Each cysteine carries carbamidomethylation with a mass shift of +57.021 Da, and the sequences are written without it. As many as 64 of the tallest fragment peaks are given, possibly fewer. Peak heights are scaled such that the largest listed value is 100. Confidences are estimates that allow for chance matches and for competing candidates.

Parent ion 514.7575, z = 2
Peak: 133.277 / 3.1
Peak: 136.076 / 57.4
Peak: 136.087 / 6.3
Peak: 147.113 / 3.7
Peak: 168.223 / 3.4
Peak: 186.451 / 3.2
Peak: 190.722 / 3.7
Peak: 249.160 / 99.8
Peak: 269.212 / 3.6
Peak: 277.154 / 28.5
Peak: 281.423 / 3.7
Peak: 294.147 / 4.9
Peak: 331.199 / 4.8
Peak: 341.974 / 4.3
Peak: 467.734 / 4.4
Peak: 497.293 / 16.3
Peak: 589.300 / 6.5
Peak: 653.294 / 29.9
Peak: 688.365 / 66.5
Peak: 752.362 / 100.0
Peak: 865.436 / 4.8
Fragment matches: 136.076 -> imm(Y), 147.113 -> y1, 249.160 -> a2, 277.154 -> b2, 294.147 -> y2, 653.294 -> y6, 688.365 -> y7-CH4SO, 752.362 -> y7, 865.436 -> y8
ID: YIVSNSAM[Oxidation]K
How sure: 99%
Modifications: oxidation on M8 | Formula: C44H73N11O15S | Monoisotopic mass: 1027.5008 Da | Mass error: -0.4 ppm | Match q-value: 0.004 | Organism: Trichoplusia ni | Precursor neutral mass: 1027.500 Da

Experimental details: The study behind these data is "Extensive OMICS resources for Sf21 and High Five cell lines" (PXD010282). Species in the dataset: Spodoptera frugiperda and Trichoplusia ni. Conditions of this sample: strain: High Five; material: cells; extract: tryptic peptides, high pH reversed-phase prefractionated; method: MaxQuant Andromeda peak list, HCD FTMS. Digestion enzyme: trypsin. Fragment peaks have been charge-reduced to 1+ wherever their charge could be determined.